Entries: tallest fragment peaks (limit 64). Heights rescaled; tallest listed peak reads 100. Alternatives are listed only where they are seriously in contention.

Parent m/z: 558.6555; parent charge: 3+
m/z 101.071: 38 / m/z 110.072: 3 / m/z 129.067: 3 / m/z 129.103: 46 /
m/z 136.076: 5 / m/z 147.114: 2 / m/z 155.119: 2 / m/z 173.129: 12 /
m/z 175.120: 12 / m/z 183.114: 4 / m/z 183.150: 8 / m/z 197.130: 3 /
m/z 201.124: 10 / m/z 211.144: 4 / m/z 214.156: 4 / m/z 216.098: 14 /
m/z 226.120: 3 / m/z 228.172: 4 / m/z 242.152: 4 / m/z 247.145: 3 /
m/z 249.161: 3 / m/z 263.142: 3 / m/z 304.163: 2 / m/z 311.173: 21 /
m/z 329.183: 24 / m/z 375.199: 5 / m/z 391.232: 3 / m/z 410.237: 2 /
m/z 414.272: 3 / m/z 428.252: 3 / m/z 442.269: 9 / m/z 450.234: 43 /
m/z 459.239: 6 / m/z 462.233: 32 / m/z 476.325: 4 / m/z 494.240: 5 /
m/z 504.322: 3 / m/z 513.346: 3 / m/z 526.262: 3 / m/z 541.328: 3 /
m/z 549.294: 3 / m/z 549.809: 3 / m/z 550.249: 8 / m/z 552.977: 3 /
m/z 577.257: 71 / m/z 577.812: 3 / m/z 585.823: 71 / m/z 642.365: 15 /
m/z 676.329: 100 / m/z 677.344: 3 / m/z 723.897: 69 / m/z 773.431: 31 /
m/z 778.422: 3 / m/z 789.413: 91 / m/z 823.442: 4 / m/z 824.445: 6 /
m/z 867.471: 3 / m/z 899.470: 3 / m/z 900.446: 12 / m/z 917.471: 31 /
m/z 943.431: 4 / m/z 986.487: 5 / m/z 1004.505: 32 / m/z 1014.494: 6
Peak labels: 175.120 is y1 +R | 585.823 is y11++ | 642.365 is y12++ +I | 723.897 is y13++ +Y | 773.431 is y14++ +V | 228.172 is b2 +KV | 391.232 is b3 +Y | 504.322 is b4 +I | 211.144 is b2-NH3 | 428.252 is b8-NH3++ | 476.325 is a4 | 552.977 is precursor-NH3+++ | 101.071 is Q immonium | 136.076 is Y immonium
Peptide: KVYIPLASTANRQGR (confidence 0.90)
PTMs: none
Explained intensity: 28%
Bond coverage: 5 of 14
Source protein: NADPH-dependent 2,4-dienoyl-CoA reductase, sulfur reductase (SAMN02745219_01747, A0A1M6GIJ0)
Observed mass: 1672.945 Da

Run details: Origin (species): Desulfofundulus sp. TPOSR. Sample conditions: strain: TPOSR (DSM 110707); genome: GCF_011393055.1; material: cells; treatment: lactate (20 mM) as electron donor; time: mid-exponential phase. Enzyme used for proteolysis: trypsin. MS/MS on Orbitrap Exploris 480, fragmentation by HCD.